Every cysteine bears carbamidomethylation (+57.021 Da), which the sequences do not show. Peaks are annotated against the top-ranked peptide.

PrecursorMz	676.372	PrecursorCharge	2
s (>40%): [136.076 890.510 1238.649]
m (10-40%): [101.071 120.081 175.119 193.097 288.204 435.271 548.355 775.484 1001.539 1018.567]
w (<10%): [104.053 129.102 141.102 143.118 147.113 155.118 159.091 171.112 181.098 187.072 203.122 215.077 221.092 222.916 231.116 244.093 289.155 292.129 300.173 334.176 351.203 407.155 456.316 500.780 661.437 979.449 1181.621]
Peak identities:
ion	m/z
imm(Q)	101.071
imm(F)	120.081
imm(Y)	136.076
a2	143.118
b2	171.112
y1	175.119
GY-CO internal	193.097
GY internal	221.092
QD internal	244.093
y2	288.204
YQ internal	292.129
b3	334.176
YQD internal	407.155
y3	435.271
y8-H2O^2	500.780
y4	548.355
y5	661.437
y6	775.484
y7	890.510
y8-NH3	1001.539
y8	1018.567
y9	1181.621
y10	1238.649
Candidates, best first: {"IGYQDNILFIR": "secure"}
Mods: none
Molecular formula: C63H98N16O17
Monoisotopic mass: 1350.7296 Da
Explained intensity: 87%
Backbone bonds with an ion: 10 of 10

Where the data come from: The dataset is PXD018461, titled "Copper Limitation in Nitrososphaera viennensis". Organism(s): Nitrososphaera viennensis EN76. The proteins had been digested by trypsin. Spectrometer: Q Exactive Plus. The peak lists were processed by MaxQuant, which moves fragments of known charge to their 1+ m/z.